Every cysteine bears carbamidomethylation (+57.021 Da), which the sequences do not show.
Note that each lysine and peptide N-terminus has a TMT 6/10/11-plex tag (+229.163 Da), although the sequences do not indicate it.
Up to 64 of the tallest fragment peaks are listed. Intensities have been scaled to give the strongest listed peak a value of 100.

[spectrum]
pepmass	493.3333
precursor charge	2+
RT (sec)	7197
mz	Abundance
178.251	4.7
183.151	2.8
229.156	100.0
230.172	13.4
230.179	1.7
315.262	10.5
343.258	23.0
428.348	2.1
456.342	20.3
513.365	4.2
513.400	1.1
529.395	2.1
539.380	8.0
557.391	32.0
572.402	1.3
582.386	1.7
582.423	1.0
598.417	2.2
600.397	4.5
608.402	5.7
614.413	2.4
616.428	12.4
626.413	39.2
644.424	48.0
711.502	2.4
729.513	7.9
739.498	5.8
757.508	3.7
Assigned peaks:
- 229.156: y2
- 343.258: b1
- 456.342: b2
- 557.391: b3
- 644.424: b4
- 757.508: b5
- 539.380: b3-18
- 626.413: b4-18
- 739.498: b5-18
- 315.262: a1
- 428.348: a2
- 529.395: a3
- 616.428: a4
- 729.513: a5
- 230.172: intact tag
Best candidate: IITSIPL (probable, 95%)
Modified residues: only the fixed ones; Elemental formula: C44[13C]4H85N8[15N]O12; Precursor mass error: +10.0 ppm; Explained intensity: 90%; Backbone bonds with an ion: 5 of 6; Species: Desulfitobacterium hafniense; Residues whose order the peaks leave open: P6-L7

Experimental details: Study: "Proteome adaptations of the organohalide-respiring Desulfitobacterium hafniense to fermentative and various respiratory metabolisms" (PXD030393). Sample organism: Desulfitobacterium hafniense DCB-2. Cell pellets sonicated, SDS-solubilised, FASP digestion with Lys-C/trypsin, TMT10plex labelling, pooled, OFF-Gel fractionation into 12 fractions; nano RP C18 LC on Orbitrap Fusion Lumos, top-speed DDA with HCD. Recorded for this sample: strain: DCB-2; material: cells; extract: OFF-Gel peptide fraction; fraction: 05. The enzyme used for digestion was trypsin. Instrument and fragmentation method: Orbitrap Fusion Lumos, HCD.